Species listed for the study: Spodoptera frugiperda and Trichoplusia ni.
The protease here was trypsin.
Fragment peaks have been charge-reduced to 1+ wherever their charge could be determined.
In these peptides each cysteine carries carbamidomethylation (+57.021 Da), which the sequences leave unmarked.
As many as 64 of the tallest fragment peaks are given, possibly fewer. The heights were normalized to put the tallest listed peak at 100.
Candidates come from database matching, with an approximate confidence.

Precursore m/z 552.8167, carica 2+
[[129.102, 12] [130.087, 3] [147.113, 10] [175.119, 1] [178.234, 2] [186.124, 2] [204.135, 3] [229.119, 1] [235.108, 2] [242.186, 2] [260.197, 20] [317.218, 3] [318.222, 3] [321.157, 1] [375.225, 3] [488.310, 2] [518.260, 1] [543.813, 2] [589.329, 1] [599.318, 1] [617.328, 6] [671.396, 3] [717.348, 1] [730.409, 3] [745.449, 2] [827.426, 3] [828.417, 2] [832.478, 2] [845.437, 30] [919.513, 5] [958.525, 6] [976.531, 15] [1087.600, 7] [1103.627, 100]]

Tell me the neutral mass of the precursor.
Mass (neutral) 1103.619 Da, computed as (m/z − 1.00728) × 2.

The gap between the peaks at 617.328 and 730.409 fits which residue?
The gap is 113.081, which matches leucine or isoleucine (L/I), residue mass 113.084.

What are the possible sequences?
- KGSSGTVIDLK (very high, 99%)

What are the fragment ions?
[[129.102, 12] [y1-H2O] [130.087, 3] [y1-NH3] [147.113, 10] [y1] [175.119, 1] [?] [178.234, 2] [?] [186.124, 2] [b2] [204.135, 3] [?] [229.119, 1] [int ID] [235.108, 2] [?] [242.186, 2] [y2-H2O] [260.197, 20] [y2] [317.218, 3] [?] [318.222, 3] [?] [321.157, 1] [?] [375.225, 3] [y3] [488.310, 2] [y4] [518.260, 1] [b6] [543.813, 2] [precursor-H2O^2] [589.329, 1] [a7] [599.318, 1] [b7-H2O] [617.328, 6] [b7] [671.396, 3] [y6-NH3] [717.348, 1] [?] [730.409, 3] [b8] [745.449, 2] [y7] [827.426, 3] [b9-H2O] [828.417, 2] [b9-NH3] [832.478, 2] [y8] [845.437, 30] [b9] [919.513, 5] [y9] [958.525, 6] [b10] [976.531, 15] [y10] [1087.600, 7] [?] [1103.627, 100] [?]]

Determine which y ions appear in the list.
y1, y2, y3, y4, y7, y8, y9 and y10.

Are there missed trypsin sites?
Missed cleavages: 1; C-terminal to K1.

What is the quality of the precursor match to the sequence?
Calculated m/z: 552.8166; error: +0.2 ppm.

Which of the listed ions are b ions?
b2, b6, b7, b8, b9 and b10.